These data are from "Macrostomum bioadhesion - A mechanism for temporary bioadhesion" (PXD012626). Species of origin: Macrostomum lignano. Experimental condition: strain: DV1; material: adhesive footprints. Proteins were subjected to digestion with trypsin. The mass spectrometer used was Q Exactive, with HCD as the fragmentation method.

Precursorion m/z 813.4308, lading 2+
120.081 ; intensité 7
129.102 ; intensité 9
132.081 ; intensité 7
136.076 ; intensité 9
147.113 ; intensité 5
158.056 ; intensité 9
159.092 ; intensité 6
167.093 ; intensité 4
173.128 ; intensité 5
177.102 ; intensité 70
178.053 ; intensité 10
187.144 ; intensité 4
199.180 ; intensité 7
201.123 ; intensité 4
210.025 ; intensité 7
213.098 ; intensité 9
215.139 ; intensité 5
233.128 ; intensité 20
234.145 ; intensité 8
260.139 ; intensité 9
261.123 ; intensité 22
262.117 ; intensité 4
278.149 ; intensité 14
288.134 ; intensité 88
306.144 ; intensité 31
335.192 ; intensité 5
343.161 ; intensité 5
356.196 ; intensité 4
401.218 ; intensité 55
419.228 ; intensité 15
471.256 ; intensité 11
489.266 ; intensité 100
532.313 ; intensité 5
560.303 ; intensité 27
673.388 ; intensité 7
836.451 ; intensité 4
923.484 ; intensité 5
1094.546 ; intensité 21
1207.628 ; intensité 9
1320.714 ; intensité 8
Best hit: [Carbamidomethyl]-FTLIGNSYLAPGTSK (prob. 70%)
Measured neutral mass: 1624.847 Da
Assignments: y1 147.113, y2 234.145, y3 335.192, y5 489.266, y6 560.303, y7 673.388, y8 836.451, y9 923.484, y11 1094.546, y12 1207.628, y13 1320.714, b2 306.144, b3 419.228, b4 532.313, y1-H2O 129.102, y5-H2O 471.256, b2-H2O 288.134, b3-H2O 401.218, a1 177.102, a2 278.149, int. TL-CO 187.144, int. TL 215.139, int. PGTS 343.161, imm. F 120.081, imm. Y 136.076